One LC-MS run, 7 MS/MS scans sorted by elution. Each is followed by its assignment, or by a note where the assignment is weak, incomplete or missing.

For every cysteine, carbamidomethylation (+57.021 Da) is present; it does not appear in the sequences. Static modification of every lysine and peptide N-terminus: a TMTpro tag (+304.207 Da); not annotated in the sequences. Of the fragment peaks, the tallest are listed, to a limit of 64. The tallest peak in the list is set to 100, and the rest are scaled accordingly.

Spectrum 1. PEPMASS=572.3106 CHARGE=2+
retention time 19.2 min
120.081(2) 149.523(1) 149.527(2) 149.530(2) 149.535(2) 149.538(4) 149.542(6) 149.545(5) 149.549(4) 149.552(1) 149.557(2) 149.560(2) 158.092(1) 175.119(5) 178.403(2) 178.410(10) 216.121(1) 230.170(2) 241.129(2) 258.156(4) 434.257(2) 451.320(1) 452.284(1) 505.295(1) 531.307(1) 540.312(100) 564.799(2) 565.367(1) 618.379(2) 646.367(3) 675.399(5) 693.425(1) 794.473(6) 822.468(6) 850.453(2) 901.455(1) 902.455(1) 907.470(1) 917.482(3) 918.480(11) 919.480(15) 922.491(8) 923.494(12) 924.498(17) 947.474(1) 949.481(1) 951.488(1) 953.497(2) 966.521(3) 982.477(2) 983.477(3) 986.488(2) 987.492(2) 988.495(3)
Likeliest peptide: EALGFM[+15.9949]R
Confidence: strong, 90%
Competing matches: none
Monoisotopic mass: 1142.6079 Da | Bonds covered: 6 of 6
Annotation: 175.119 [y1]; 434.257 [b1]; 505.295 [b2]; 618.379 [b3]; 675.399 [b4]; 822.468 [b5]; 158.092 [y1-NH3]; 258.156 [y2-CH4SO]; 646.367 [y6-CH4SO]; 951.488 [b6-H2O]; 794.473 [a5]; 540.312 [parent-CH4SO²⁺]; 120.081 [Imm-F]

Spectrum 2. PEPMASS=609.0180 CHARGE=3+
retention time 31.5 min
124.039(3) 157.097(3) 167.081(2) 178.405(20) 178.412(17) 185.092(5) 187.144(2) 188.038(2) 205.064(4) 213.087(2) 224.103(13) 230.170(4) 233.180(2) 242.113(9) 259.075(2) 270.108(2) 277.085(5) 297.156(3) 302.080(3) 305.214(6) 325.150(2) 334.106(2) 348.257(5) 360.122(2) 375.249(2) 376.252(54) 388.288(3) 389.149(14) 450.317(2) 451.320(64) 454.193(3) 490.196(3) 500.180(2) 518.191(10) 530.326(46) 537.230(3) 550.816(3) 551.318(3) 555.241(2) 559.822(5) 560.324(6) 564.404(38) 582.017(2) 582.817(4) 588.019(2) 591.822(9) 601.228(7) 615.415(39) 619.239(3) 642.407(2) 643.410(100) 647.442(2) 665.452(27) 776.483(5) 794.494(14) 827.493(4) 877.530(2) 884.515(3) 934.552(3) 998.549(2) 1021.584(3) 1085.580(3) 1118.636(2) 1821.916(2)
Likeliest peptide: APGIPSGM[+15.9949]ETLK
Confidence: very strong, 99%
Competing matches: none
Monoisotopic mass: 1824.0312 Da | Bonds covered: 10 of 11
Annotation: 451.320 [y1]; 564.404 [y2]; 665.452 [y3]; 794.494 [y4]; 998.549 [y6]; 1085.580 [y7]; 591.822 [y8²⁺]; 376.252 [b1]; 530.326 [b3]; 643.410 [b4]; 827.493 [b6]; 884.515 [b7]; 647.442 [y3-H2O]; 776.483 [y4-H2O]; 877.530 [y5-CH4SO]; 934.552 [y6-CH4SO]; 1021.584 [y7-CH4SO]; 1118.636 [y8-CH4SO]; 559.822 [y8-CH4SO²⁺]; 582.817 [y8-H2O²⁺]; 348.257 [a1]; 615.415 [a4]; 157.097 [internal PS-CO]; 167.081 [internal PS-H2O]; 185.092 [internal PS]; 205.064 [internal GM[+15.9949]]; 224.103 [internal PSG-H2O]; 242.113 [internal PSG]; 259.075 [internal M[+15.9949]E-H2O]; 277.085 [internal M[+15.9949]E]; 334.106 [internal GM[+15.9949]E]; 389.149 [internal PSGM[+15.9949]]; 518.191 [internal PSGM[+15.9949]E]; 619.239 [internal PSGM[+15.9949]ET]; 305.214 [intact tag]; 560.324 [y8-CH4SO²⁺ iso1]

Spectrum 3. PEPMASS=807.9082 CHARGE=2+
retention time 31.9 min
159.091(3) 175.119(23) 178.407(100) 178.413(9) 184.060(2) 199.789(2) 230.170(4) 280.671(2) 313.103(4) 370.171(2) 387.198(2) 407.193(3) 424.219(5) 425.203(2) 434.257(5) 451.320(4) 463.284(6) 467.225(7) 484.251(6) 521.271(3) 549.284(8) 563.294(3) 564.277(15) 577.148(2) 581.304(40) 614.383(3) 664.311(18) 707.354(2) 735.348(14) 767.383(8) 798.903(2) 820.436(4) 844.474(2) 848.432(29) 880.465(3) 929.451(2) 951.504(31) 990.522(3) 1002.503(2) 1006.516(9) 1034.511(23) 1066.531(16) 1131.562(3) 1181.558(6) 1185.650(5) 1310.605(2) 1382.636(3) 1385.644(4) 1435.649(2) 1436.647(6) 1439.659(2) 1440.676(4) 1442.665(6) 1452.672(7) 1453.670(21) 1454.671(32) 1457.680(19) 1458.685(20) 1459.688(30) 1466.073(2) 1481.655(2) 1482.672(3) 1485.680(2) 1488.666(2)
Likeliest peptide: EDDALWPPPDR
Confidence: very strong, 99%
Competing matches: none
Monoisotopic mass: 1613.8010 Da | Bonds covered: 9 of 10
Annotation: 175.119 [y1]; 387.198 [y3]; 484.251 [y4]; 581.304 [y5]; 767.383 [y6]; 880.465 [y7]; 951.504 [y8]; 1066.531 [y9]; 1181.558 [y10]; 434.257 [b1]; 549.284 [b2]; 664.311 [b3]; 735.348 [b4]; 848.432 [b5]; 1034.511 [b6]; 1131.562 [b7]; 370.171 [y3-NH3]; 467.225 [y4-NH3]; 563.294 [y5-H2O]; 564.277 [y5-NH3]; 707.354 [a4]; 820.436 [a5]; 1006.516 [a6]; 798.903 [parent-H2O²⁺]; 407.193 [internal PPPD]; 159.091 [Imm-W]

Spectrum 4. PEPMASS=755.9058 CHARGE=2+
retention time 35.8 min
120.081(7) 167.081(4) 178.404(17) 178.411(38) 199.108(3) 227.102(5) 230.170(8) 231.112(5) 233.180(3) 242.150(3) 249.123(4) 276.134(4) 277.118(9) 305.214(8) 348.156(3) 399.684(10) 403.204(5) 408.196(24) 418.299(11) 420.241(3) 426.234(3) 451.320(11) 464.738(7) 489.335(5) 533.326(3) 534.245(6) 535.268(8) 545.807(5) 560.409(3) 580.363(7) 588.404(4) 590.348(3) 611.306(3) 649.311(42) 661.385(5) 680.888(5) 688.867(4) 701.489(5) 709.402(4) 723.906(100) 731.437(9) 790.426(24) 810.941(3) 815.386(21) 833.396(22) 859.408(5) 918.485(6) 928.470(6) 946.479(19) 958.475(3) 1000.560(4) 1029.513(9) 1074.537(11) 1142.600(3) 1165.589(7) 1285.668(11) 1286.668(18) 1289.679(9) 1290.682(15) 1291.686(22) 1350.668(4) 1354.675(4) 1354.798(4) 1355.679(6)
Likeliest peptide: LAVLM[+15.9949]EAQCR
Confidence: strong, 90%
Competing matches: none
Monoisotopic mass: 1509.7968 Da | Bonds covered: 5 of 9
Annotation: 534.245 [y4]; 418.299 [b1]; 489.335 [b2]; 588.404 [b3]; 701.489 [b4]; 859.408 [y7-CH4SO]; 958.475 [y8-CH4SO]; 1029.513 [y9-CH4SO]; 560.409 [a3]; 723.906 [parent-CH4SO²⁺]; 305.214 [intact tag]

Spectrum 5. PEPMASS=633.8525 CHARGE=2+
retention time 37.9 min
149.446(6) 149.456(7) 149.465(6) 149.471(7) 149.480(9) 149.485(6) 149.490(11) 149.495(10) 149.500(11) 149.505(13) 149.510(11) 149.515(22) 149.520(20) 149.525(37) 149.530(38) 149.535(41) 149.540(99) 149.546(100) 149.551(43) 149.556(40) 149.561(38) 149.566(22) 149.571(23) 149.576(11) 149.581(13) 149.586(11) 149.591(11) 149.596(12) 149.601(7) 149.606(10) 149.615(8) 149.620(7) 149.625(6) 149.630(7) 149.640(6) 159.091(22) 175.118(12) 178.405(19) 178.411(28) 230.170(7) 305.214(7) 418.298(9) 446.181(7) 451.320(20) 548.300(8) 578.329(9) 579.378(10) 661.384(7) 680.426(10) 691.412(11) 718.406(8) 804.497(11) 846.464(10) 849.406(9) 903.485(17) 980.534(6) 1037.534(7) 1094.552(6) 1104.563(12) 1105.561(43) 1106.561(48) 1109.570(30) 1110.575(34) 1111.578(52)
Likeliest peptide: LCLLCQR
Confidence: strong, 90%
Competing matches: none
Monoisotopic mass: 1265.6909 Da | Bonds covered: 5 of 6
Annotation: 175.118 [y1]; 849.406 [y6]; 418.298 [b1]; 578.329 [b2]; 691.412 [b3]; 804.497 [b4]; 446.181 [y3-NH3]; 305.214 [intact tag]

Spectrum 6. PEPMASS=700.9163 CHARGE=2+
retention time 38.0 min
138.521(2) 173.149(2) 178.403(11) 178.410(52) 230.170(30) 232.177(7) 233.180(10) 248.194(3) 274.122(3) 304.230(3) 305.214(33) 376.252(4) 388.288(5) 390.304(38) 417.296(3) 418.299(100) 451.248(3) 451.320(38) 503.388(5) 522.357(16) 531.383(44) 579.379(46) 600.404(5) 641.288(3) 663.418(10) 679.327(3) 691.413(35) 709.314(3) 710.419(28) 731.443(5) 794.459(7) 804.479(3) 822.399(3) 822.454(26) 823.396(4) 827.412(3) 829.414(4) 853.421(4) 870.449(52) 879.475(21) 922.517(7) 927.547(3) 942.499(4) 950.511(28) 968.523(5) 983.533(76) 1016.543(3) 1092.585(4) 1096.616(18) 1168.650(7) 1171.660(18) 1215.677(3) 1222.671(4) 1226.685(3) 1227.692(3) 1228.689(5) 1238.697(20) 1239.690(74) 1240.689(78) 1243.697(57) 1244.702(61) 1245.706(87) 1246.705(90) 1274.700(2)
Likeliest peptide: IICMGAK
Confidence: very strong, 99%
Competing matches: none
Monoisotopic mass: 1399.8177 Da | Bonds covered: 6 of 6
Annotation: 451.320 [y1]; 522.357 [y2]; 579.379 [y3]; 710.419 [y4]; 870.449 [y5]; 983.533 [y6]; 418.299 [b1]; 531.383 [b2]; 691.413 [b3]; 822.454 [b4]; 879.475 [b5]; 950.511 [b6]; 853.421 [y5-NH3]; 390.304 [a1]; 503.388 [a2]; 663.418 [a3]; 794.459 [a4]; 922.517 [a6]; 274.122 [internal IC]; 305.214 [intact tag]

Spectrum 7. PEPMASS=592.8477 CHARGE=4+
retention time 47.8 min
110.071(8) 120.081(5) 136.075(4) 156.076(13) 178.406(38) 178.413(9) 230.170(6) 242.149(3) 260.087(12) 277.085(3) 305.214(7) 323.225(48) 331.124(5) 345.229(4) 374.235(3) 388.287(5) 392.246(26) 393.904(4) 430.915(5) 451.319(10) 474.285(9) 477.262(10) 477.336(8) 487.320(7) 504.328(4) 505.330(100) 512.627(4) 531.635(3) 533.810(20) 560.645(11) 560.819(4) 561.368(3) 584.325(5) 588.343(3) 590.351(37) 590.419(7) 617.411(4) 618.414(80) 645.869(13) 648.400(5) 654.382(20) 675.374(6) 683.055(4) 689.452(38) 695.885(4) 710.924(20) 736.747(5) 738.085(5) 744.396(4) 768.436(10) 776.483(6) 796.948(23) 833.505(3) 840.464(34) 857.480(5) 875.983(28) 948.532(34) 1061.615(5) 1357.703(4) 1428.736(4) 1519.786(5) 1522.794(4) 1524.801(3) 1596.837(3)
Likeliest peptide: TVLELGSGAGLTGLAICK
Confidence: very weak, 35%
Competing matches: none
Annotation: 451.319 [y1]; 533.810 [y7²⁺]; 590.351 [y8²⁺]; 654.382 [y10²⁺]; 875.983 [y15²⁺]; 505.330 [b2]; 618.414 [b3]; 1061.615 [b8]; 645.869 [y10-NH3²⁺]; 487.320 [b2-H2O]; 477.336 [a2]; 590.419 [a3]; 588.343 [parent-H2O⁴⁺]; 242.149 [internal AGL]; 305.214 [intact tag]

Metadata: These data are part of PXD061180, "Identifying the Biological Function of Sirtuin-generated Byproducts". Sample organism: Homo sapiens. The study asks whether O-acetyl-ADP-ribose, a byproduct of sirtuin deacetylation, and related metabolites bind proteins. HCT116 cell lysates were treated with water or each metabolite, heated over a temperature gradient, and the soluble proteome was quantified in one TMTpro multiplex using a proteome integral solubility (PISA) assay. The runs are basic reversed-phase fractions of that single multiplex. Protein cleavage by trypsin. Fragment spectra were generated by HCD and measured on Orbitrap Fusion Lumos.